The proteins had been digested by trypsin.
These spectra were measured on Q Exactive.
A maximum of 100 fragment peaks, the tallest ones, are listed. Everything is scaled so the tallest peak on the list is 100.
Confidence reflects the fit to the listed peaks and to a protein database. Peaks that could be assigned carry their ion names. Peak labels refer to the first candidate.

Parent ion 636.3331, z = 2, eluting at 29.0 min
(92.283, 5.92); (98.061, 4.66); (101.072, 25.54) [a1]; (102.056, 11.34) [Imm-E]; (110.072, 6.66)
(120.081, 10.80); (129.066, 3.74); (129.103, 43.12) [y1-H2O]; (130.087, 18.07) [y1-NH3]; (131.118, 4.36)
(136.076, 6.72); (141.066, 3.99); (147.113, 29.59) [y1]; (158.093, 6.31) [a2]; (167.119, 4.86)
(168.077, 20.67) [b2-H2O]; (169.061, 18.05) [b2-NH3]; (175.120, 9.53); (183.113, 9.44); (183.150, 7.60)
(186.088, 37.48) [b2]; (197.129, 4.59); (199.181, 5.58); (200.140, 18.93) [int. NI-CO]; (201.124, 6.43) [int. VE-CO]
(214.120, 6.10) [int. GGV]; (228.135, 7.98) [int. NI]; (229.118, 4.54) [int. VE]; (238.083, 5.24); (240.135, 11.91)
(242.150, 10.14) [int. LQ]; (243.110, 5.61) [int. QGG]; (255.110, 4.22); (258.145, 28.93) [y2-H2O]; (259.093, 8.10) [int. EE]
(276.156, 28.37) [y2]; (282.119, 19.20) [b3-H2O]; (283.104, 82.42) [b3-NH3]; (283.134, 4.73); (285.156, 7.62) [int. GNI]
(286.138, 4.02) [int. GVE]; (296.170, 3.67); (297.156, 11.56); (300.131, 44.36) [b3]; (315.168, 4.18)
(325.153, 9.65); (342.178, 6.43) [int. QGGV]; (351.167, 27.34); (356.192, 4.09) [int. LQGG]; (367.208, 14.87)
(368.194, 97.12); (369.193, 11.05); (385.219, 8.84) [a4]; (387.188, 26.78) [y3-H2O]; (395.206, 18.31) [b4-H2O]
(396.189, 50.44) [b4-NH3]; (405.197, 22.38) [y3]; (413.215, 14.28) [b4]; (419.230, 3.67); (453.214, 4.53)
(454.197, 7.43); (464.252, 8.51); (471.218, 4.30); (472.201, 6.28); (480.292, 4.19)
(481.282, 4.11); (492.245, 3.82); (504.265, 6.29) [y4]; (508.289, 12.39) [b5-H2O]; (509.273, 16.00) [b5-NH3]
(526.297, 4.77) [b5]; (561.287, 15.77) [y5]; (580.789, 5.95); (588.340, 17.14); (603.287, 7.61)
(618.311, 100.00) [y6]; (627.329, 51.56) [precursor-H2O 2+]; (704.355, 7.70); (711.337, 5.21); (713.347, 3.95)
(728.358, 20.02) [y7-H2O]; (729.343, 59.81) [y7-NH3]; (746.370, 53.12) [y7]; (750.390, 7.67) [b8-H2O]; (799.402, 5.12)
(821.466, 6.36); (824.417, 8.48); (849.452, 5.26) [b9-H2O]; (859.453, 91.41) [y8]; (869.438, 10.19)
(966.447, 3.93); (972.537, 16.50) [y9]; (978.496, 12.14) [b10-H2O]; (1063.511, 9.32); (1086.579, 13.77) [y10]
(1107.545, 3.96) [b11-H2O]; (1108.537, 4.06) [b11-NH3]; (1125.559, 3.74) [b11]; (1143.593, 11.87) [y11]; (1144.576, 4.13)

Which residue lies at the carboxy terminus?
It is lysine (K).

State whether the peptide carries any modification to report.
Negative.

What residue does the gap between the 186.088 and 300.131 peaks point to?
That is a gap of 114.043, so it matches asparagine (N) (residue mass 114.043).

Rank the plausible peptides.
QGNILQGGVEEK [high, 99%]

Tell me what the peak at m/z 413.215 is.
Peak m/z 413.215 -> b4: the first 4 residues (QGNI), charge 1+.

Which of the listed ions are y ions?
y1, y2, y3, y4, y5, y6, y7, y8, y9, y10 and y11.